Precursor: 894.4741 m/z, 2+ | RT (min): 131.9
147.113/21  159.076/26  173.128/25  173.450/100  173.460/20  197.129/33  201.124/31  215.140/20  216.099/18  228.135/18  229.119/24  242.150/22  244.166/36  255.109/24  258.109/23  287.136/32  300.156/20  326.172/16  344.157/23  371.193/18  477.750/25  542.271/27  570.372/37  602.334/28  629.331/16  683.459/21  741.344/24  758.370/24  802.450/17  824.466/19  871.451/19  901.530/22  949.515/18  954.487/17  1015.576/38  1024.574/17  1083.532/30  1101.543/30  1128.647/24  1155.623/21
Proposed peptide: QSAITQEITEIVGGASAL
Match confidence: good
Elemental formula: C76H130N20O29
Theoretical neutral mass: 1786.9313 Da
Mass error: +1.3 ppm
Cleavages seen: 6 of 17
Protein match: ATP synthase gamma chain (atpG, Q8RGE1)
Location: 265-282
Precursor neutral mass: 1786.934 Da
Fragment assignments:
ion	m/z
b3	287.136
b10	1101.543
b10-H2O	1083.532
b7-NH3	741.344
b7	758.370
b8	871.451
b2	216.099
b9-H2O	954.487
b6	629.331
Further peaks fit a co-eluting peptide: AAVEGLDALFSIVQMPK (2+, m/z 894.98): y1 147.113, b3 242.150, y2 244.166, b4 371.193, y5 602.334, y7 802.450, y8 949.515

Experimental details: The sample was prepared from Fusobacterium nucleatum subsp. nucleatum ATCC 23726. Recorded for this sample: strain: ATCC 23726; material: cells; genome: NZ_CP028109.1. The digestion used trypsin. MS/MS on Orbitrap Fusion, fragmentation by HCD.